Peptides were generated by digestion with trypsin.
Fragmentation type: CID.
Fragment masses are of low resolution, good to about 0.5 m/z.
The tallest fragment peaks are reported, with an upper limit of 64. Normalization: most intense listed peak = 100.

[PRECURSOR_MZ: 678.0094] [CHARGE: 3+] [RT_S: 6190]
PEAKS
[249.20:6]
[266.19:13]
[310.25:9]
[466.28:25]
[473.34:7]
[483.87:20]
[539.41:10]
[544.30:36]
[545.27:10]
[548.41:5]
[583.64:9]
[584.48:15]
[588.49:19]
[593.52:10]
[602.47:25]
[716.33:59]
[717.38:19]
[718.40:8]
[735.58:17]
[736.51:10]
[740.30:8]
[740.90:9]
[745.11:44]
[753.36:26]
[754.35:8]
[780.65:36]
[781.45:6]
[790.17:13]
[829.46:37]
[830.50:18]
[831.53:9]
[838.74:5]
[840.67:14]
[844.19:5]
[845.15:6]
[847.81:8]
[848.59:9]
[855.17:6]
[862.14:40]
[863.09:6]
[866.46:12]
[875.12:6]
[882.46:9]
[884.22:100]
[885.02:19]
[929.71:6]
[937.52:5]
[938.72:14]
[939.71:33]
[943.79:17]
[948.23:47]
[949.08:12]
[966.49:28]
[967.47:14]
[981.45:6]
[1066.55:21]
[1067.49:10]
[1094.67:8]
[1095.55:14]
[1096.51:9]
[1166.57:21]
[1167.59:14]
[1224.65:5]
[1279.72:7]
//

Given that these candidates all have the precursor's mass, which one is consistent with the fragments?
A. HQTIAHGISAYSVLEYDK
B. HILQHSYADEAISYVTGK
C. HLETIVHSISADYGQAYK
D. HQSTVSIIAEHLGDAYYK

Chosen: D (HQSTVSIIAEHLGDAYYK). Looking at matched b and y ions, we get 9 for A, 6 for B, 6 for C and 27 for D.

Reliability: near certain, 99%
Peak annotations: b2-NH3 249.20; b2 266.19; y2 310.25; y3 473.34; y8^2 483.87; y9-H2O^2 539.41; y4 544.30; y4 13C 545.27; y9^2 548.41; b11-H2O^2 593.52; b11^2 602.47; y6 716.33; y6 13C 717.38; y13^2 740.30; b14^2 745.11; b7 753.36; b7 13C 754.35; b15^2 780.65; y14^2 790.17; y7 829.46; y7 13C 830.50; y15^2 840.67; b16^2 862.14; b8 866.46; y16-H2O^2 875.12; y16^2 884.22; b9 937.52; b17^2 943.79; y17^2 948.23; y8 966.49; y8 13C 967.47; b10 1066.55; b10 13C 1067.49; y9 1095.55; y9 13C 1096.51; y10 1166.57; y10 13C 1167.59; y11 1279.72